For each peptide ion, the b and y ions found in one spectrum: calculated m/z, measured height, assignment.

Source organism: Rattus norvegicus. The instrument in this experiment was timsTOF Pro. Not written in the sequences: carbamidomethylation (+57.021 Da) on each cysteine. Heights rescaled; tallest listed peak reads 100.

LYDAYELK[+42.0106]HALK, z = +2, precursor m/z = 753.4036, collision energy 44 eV
260.197, 23 y2
277.155, 55 b2
331.234, 23 y3
392.182, 100 b3
463.219, 23 b4
468.293, 75 y4
626.282, 13 b5
638.398, 62 y5
751.482, 51 y6
755.325, 15 b6
868.409, 14 b7
880.525, 51 y7
1038.514, 7 b8
1043.588, 42 y8
1114.625, 24 y9
1175.573, 9 b9
1229.652, 31 y10
1246.610, 6 b10
1359.694, 20 b11
1392.716, 4 y11

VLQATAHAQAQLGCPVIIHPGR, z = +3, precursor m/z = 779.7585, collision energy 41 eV
213.160, 8 b2
232.140, 6 y2
233.630, 9 y4(2+)
329.193, 43 y3
341.218, 19 b3
346.714, 6 y6(2+)
396.248, 1 y7(2+)
412.255, 10 b4
444.774, 47 y8(2+)
460.751, 7 b9(2+)
466.252, 51 y4
496.270, 7 b10(2+)
513.303, 13 b5
524.790, 9 y9(2+)
553.300, 20 y10(2+)
560.299, 35 b11(2+)
579.336, 54 y5
584.340, 3 b6
609.842, 13 y11(2+)
616.841, 12 b12(2+)
645.352, 14 b13(2+)
673.872, 6 y12(2+)
692.420, 55 y6
709.390, 9 y13(2+)
721.399, 6 b7
725.367, 10 b14(2+)
773.420, 2 y14(2+)
773.893, 7 b15(2+)
791.489, 11 y7
792.436, 9 b8
808.938, 7 y15(2+)
823.428, 9 b16(2+)
877.468, 8 y16(2+)
879.970, 4 b17(2+)
888.541, 100 y8
912.986, 6 y17(2+)
920.495, 14 b9
936.512, 6 b18(2+)
963.510, 6 y18(2+)
991.532, 13 b10
999.029, 16 y19(2+)
1005.041, 8 b19(2+)
1048.572, 11 y9
1053.568, 2 b20(2+)
1063.058, 18 y20(2+)
1105.594, 38 y10
1119.591, 14 b11
1119.600, 22 y21(2+)
1218.678, 3 y11
1232.675, 11 b12
1289.696, 6 b13
1346.736, 3 y12
1417.773, 3 y13
1449.727, 5 b14
1545.832, 1 y14

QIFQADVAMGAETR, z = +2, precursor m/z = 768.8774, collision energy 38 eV
389.218, 38 b3
476.246, 50 y4
517.277, 38 b4
533.268, 59 y5
588.314, 44 b5
664.308, 27 y6
735.345, 73 y7
802.409, 34 b7
834.414, 37 y8
949.441, 100 y9
1020.478, 28 y10
1148.536, 68 y11
1295.605, 70 y12

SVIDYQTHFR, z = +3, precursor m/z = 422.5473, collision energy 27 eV
322.187, 59 y2
459.246, 9 y3
560.294, 100 y4
688.353, 41 y5
851.416, 94 y6
966.443, 51 y7

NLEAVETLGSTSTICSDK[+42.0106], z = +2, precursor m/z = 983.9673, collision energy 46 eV
228.134, 100 b2
304.150, 25 y2
357.177, 61 b3
391.182, 42 y3
428.214, 39 b4
527.282, 35 b5
551.213, 67 y4
656.325, 23 b6
664.297, 62 y5
757.373, 17 b7
765.345, 47 y6
852.377, 58 y7
870.457, 16 b8
927.478, 13 b9
953.424, 44 y8
1014.510, 55 b10
1040.456, 34 y9
1097.478, 24 y10
1115.558, 21 b11
1210.562, 26 y11
1311.610, 10 y12
1416.722, 19 b14
1440.652, 14 y13
1610.758, 7 y15

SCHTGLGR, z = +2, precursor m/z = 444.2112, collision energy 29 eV
232.140, 3 y2
248.070, 7 b2
345.224, 4 y3
385.129, 17 b3
402.246, 44 y4
486.177, 8 b4
503.294, 100 y5
543.198, 3 b5
640.353, 98 y6
656.282, 3 b6
713.304, 3 b7
800.383, 4 y7

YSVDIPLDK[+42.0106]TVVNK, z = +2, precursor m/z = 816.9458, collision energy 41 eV
251.103, 17 b2
350.171, 15 b3
360.224, 15 y3
459.293, 17 y4
465.198, 100 b4
560.340, 30 y5
578.282, 54 b5
675.335, 19 b6
730.446, 25 y6
788.419, 14 b7
845.473, 35 y7
958.557, 16 y8
1055.609, 59 y9
1168.694, 8 y10
1174.599, 7 b10
1283.721, 13 y11
1382.789, 7 y12
1469.821, 26 y13